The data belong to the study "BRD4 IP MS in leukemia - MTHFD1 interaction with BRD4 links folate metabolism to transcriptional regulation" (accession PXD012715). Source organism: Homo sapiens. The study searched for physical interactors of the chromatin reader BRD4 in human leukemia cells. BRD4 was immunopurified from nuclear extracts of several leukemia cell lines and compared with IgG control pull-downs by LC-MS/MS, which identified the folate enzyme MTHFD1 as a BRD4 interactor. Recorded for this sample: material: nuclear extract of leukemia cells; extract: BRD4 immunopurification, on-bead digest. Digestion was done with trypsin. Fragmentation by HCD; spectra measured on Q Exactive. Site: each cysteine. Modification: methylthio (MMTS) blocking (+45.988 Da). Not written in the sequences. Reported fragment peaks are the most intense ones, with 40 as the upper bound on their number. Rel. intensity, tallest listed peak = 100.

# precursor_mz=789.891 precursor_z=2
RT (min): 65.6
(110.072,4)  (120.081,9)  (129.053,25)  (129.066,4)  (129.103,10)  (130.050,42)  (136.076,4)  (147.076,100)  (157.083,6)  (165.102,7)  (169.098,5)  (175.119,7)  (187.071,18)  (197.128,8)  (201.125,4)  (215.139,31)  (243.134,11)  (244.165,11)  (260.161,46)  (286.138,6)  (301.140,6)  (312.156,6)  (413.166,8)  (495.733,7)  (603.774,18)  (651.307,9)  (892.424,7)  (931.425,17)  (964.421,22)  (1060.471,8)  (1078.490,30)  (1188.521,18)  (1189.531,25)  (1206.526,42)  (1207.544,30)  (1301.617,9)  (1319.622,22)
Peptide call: ELSPHSGPSGEQLIQ (confidence 99%)
Mods: none; Calculated mass: 1577.7686 Da; Matched intensity: 74%; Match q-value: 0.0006; Organism: Homo sapiens; Order taken from the database: E1-L2, S3-S6, G7-S9, G10-E11
Peak annotations:
110.072,H immonium
129.066,y1-H2O
130.050,y1-NH3
147.076,y1
187.071,int(GE)
201.125,int(LS)
215.139,a2
243.134,b2
260.161,y2
312.156,b3-H2O
603.774,b12^2
651.307,b6
892.424,b9
931.425,b10-H2O
1060.471,b11-H2O
1078.490,b11
1188.521,b12-H2O
1189.531,b12-H2O+i
1206.526,b12
1301.617,b13-H2O
1319.622,b13